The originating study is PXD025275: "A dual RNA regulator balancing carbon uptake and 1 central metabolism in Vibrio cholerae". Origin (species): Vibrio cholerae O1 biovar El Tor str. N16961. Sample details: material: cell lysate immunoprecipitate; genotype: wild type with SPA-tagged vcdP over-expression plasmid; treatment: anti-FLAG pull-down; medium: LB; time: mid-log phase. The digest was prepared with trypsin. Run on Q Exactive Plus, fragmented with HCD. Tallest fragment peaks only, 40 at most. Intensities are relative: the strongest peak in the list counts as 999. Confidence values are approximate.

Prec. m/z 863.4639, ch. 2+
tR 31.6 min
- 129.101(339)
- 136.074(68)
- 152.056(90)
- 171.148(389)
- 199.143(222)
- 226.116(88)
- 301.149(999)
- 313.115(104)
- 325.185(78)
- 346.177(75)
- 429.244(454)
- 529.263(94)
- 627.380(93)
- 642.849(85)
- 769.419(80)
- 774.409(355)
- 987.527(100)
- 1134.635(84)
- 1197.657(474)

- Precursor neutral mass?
  1724.913 Da, found by subtracting 1.00728 from the m/z and multiplying the difference by 2.

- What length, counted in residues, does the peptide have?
  It has 16 residues.

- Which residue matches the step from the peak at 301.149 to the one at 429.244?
  Difference 128.095, in line with lysine (K) (residue mass 128.095).

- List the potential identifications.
    VVENSPINVM[Oxidation]VVKPQG | firm, 99%

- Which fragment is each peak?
  - y3, 301.149
- y11, 1197.657
- y4, 429.244
- a2, 171.148
- y7, 774.409
- b2, 199.143
- y9, 987.527
- b5, 529.263
- y6, 627.380
- internal PQ, 226.116
- y12++, 642.849
- internal PIN, 325.185
- internal VM[Oxidation]V, 346.177

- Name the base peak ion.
  m/z 301.149 is labelled y3, which refers to the last 3 residues (PQG), charge 1+.

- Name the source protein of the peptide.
  Universal stress protein (VC_0428, Q9KUT7), residues 130 to 145.

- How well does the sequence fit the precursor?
  Calculated m/z 863.4638 implies an error of +0.1 ppm.

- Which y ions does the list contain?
  y3, y4, y6, y7, y9, y11 and y12.